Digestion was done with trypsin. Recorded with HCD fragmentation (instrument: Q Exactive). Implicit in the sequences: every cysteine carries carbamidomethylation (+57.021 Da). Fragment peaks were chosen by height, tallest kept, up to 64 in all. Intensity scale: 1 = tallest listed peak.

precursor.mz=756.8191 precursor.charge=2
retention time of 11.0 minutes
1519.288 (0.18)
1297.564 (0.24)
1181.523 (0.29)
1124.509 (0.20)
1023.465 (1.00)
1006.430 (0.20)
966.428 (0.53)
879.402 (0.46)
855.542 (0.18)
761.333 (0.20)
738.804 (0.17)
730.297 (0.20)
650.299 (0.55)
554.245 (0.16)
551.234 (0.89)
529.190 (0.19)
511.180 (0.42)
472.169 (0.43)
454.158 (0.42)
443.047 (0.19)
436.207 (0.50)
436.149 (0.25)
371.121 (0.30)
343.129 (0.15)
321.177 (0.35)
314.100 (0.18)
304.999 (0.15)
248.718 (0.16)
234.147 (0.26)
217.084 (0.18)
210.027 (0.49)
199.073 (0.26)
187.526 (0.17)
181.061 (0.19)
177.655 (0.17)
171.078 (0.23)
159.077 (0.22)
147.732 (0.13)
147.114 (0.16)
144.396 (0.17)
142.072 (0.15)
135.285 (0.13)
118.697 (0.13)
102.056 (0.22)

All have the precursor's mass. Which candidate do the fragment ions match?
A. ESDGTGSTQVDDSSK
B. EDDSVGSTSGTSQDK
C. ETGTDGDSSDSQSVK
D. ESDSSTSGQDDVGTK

Answer: A, ESDGTGSTQVDDSSK. Matched b and y fragment ions: 12 for A, 1 for B, 1 for C and 3 for D.

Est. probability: 0.99
Interpreted peaks: a1 (102.06), y1 (147.11), internal GT (159.08), b2-H2O (199.07), b2 (217.08), y2 (234.15), b3-H2O (314.10), y3 (321.18), b4-H2O (371.12), y4 (436.21), b5-H2O (472.17), b6-H2O (529.19), y5 (551.23), y11-NH3 2+ (554.25), y6 (650.30), y7-NH3 (761.33), y8 (879.40), y9 (966.43), y10-NH3 (1006.43), y10 (1023.47), y11 (1124.51), y12 (1181.52)